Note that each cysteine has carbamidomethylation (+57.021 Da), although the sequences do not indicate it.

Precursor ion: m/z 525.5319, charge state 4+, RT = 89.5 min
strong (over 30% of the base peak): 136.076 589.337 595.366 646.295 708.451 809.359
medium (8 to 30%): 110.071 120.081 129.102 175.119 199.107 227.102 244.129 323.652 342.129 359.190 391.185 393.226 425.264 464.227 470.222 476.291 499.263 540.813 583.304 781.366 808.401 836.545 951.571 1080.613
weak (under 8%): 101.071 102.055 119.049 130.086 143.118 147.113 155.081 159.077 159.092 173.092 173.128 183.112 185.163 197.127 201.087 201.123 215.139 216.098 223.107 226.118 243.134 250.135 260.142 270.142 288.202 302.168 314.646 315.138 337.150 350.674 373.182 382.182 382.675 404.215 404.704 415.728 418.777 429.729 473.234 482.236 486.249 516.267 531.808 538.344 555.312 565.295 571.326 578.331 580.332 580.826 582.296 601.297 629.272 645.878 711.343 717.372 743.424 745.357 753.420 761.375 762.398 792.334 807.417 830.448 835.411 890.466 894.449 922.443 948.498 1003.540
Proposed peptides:
  QRVDM(ox)YLPEDKIGLHLR 99%
Calculated mass: 2098.0993 Da
Intensity explained: 72%
Source protein: Sucrase-isomaltase, intestinal (Sis, F8VQM5)
Location: 766-782
Interpreted peaks:
m/z 175.119: y1
m/z 288.202: y2
m/z 425.264: y3
m/z 538.344: y4
m/z 595.366: y5
m/z 708.451: y6
m/z 836.545: y7
m/z 418.777: y7++
m/z 951.571: y8
m/z 476.291: y8++
m/z 1080.613: y9
m/z 540.813: y9++
m/z 589.337: y10++
m/z 393.226: y10+++
m/z 645.878: y11++
m/z 499.263: b4
m/z 250.135: b4++
m/z 646.295: b5
m/z 323.652: b5++
m/z 809.359: b6
m/z 922.443: b7
m/z 531.808: y9-H2O++
m/z 580.332: y10-H2O++
m/z 580.826: y10-NH3++
m/z 482.236: b4-NH3
m/z 582.296: b5-CH4SO
m/z 629.272: b5-NH3
m/z 314.646: b5-H2O++
m/z 315.138: b5-NH3++
m/z 745.357: b6-CH4SO
m/z 792.334: b6-NH3
m/z 101.071: a1
m/z 781.366: a6
m/z 894.449: a7
m/z 199.107: internal-PE-CO
m/z 227.102: internal-PE
m/z 244.129: internal-DK
m/z 342.129: internal-PED
m/z 470.222: internal-PEDK
m/z 583.304: internal-PEDKI
m/z 102.055: imm. E
m/z 110.071: imm. H
m/z 136.076: imm. Y

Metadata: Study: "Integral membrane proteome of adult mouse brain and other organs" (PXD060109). The biological material was derived from Mus musculus. Conditions of this sample: genotype: wild type; material: intestine; extract: integral membrane fraction (carbonate-extracted); time: adult. Proteins were proteolysed with trypsin.